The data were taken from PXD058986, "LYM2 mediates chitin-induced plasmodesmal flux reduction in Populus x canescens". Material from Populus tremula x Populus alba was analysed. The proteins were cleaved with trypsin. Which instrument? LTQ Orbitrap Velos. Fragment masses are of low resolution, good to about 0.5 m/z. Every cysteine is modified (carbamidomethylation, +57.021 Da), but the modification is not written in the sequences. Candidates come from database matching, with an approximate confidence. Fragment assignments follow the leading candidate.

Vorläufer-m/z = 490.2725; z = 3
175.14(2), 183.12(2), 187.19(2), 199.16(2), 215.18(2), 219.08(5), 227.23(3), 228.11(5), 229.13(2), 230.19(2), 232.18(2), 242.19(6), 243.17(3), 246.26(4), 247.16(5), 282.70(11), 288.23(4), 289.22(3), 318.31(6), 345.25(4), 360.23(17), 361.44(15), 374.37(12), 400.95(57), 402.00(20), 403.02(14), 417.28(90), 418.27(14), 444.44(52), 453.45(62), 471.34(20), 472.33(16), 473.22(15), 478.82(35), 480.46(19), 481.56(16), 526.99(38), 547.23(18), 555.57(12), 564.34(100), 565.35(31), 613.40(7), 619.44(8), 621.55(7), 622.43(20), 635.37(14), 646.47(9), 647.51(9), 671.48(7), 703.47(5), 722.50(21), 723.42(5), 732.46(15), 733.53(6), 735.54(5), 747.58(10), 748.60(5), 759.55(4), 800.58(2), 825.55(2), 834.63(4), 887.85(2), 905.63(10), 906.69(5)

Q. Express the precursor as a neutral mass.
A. The neutral mass is 1467.796 Da, from (m/z − 1.00728) × 3.

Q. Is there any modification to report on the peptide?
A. None.

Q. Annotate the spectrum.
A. y1 = 175.14, y5++ = 282.70, y6++ = 318.31, y3 = 360.23, b7++ = 374.37, y4 = 417.28, y4 isotope = 418.27, b9-H2O++ = 444.44, b9++ = 453.45, b10++ = 526.99, b11++ = 555.57, y5 = 564.34, y5 isotope = 565.35, b6 = 619.44, y6 = 635.37, y7 = 722.50, y7 isotope = 723.42, b7 = 747.58, b7 isotope = 748.60, b8 = 834.63, b9 = 905.63, b9 isotope = 906.69

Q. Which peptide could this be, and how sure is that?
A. VGHVLLQSAFGGQR 99%

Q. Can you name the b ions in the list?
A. b6, b7, b8, b9, b10 and b11.

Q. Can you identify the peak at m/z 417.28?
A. m/z 417.28 represents y4, namely the last 4 residues (GGQR), charge 1+.

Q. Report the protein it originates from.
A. Uncharacterized protein (POPTR_015G038600v4, A0ACC0RUV3, Populus trichocarpa), residues 215 to 228 (not unique: other genes encoding it, 3).

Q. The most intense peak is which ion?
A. m/z 564.34 is assigned as y5, that is, the last 5 residues (FGGQR), charge 1+.